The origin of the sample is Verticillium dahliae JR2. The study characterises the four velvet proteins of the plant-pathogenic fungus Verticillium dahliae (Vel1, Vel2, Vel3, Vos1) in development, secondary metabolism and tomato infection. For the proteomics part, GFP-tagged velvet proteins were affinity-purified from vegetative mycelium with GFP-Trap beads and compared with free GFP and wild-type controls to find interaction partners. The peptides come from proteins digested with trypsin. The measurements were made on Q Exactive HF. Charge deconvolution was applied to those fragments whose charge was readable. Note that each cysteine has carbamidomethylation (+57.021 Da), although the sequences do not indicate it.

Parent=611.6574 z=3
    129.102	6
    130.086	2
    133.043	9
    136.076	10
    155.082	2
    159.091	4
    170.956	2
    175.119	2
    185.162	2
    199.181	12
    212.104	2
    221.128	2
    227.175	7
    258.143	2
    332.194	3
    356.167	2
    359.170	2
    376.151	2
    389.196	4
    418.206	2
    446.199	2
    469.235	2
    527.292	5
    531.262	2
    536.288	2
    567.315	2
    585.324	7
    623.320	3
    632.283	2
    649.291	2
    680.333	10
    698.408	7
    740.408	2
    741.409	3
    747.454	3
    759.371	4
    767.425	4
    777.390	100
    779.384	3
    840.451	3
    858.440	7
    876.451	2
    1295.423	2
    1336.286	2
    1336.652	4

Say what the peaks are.
332.194 [y3]; 536.288 [y5]; 623.320 [y6]; 680.333 [y7]; 777.390 [y8]; 389.196 [y8^2]; 876.451 [y9]; 227.175 [b2]; 585.324 [b6]; 698.408 [b7]; 858.440 [b8]; 129.102 [y1-H2O]; 130.086 [y1-NH3]; 258.143 [y2-NH3]; 759.371 [y8-H2O]; 567.315 [b6-H2O]; 199.181 [a2]; 155.082 [internal-PG]; 133.043 [immonium C(cam)]

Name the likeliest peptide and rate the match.
LLEATGICVVPGSGFGQK
How sure: almost certain

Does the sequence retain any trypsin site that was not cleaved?
No.